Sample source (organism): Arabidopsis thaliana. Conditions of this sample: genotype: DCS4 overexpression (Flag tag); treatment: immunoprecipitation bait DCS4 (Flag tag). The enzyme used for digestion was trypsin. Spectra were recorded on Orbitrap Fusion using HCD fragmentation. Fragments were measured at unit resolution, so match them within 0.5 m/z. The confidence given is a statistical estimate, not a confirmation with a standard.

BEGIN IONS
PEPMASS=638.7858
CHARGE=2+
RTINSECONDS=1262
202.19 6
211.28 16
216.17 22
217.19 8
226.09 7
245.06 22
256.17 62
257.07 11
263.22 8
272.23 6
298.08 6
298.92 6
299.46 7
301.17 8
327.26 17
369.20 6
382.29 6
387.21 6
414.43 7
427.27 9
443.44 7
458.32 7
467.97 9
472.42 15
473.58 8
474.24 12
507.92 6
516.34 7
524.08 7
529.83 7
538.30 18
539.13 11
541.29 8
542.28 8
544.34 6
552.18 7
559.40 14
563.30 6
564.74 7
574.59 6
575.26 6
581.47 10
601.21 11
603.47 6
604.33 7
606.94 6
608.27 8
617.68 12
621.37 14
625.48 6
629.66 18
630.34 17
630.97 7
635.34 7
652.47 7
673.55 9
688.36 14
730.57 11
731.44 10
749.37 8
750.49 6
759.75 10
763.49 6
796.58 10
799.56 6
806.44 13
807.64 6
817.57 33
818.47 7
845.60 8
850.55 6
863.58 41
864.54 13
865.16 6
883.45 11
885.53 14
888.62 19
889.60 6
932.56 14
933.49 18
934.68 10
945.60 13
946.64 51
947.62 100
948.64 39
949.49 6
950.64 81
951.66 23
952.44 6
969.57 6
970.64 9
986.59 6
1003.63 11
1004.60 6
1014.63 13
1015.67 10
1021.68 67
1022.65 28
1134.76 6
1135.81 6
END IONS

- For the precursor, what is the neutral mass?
  1275.557 Da [(m/z − 1.00728) × 2].

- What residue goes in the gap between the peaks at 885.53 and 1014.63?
  Taking the difference yields 129.10, in agreement with glutamate (E), residue mass 129.04.

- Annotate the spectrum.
  b3	256.17
y2	263.22
a4	299.46
b4	327.26
b5	414.43
b8-NH3	625.48
y5	635.34
y6	749.37
y7	806.44
y7 isotope	807.64
y8-H2O	845.60
y8	863.58
y8 isotope	864.54
b10	885.53
y9-H2O	932.56
y9-NH3	933.49
y9-NH3 isotope	934.68
y9	950.64
y9 isotope	951.66
y10-H2O	1003.63
b11	1014.63
b11 isotope	1015.67
y10	1021.68
y10 isotope	1022.65
y11	1134.76

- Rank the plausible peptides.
  AALASGGNKDEED
ID confidence: very strong, 99%

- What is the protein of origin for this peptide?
  Ankyrin repeat domain-containing protein 2A (AKR2A, Q9SAR5), residues 236 to 248; the same sequence is also encoded elsewhere (other genes: 5).